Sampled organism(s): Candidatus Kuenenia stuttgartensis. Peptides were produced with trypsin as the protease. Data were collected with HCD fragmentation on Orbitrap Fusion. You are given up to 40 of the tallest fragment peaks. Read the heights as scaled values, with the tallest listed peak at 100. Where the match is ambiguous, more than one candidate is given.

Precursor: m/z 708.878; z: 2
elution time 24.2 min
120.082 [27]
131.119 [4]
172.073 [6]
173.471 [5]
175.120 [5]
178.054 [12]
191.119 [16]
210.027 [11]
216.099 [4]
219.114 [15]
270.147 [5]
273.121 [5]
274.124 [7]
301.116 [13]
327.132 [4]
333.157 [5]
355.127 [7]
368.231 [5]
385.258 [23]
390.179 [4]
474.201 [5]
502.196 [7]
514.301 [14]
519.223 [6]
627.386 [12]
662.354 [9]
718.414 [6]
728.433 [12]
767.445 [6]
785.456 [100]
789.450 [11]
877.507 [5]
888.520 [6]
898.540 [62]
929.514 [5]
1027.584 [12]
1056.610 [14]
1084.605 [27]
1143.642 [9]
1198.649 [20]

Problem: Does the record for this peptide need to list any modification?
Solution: No, nothing to report.

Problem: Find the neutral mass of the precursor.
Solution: 1415.741 Da, calculated as (m/z − 1.00728) × 2.

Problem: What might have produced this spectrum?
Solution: FANGEIGTIEPIR
Assignment confidence: 99%

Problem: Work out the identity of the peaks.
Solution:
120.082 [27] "imm. F"
131.119 [4] "none"
172.073 [6] "int. NG"
173.471 [5] "none"
175.120 [5] "y1"
178.054 [12] "none"
191.119 [16] "a2"
210.027 [11] "none"
216.099 [4] "none"
219.114 [15] "b2"
270.147 [5] "none"
273.121 [5] "none"
274.124 [7] "none"
301.116 [13] "int. NGE"
327.132 [4] "none"
333.157 [5] "b3"
355.127 [7] "none"
368.231 [5] "y3-NH3"
385.258 [23] "y3"
390.179 [4] "b4"
474.201 [5] "none"
502.196 [7] "b5-NH3"
514.301 [14] "y4"
519.223 [6] "b5"
627.386 [12] "y5"
662.354 [9] "none"
718.414 [6] "none"
728.433 [12] "y6"
767.445 [6] "y7-H2O"
785.456 [100] "y7"
789.450 [11] "none"
877.507 [5] "none"
888.520 [6] "none"
898.540 [62] "y8"
929.514 [5] "none"
1027.584 [12] "y9"
1056.610 [14] "none"
1084.605 [27] "y10"
1143.642 [9] "none"
1198.649 [20] "y11"

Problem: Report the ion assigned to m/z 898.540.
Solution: That's y8 at m/z 898.540, in other words the last 8 residues (IGTIEPIR), charge 1+.

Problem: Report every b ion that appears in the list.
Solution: b2, b3, b4 and b5.

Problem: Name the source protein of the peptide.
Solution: cysteine desulfurase (nifS_2, A0A2C9CFH5, Kuenenia stuttgartiensis), residues 148 to 160 (not unique: other genes encoding it, 1).

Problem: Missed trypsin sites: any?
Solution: No site was missed.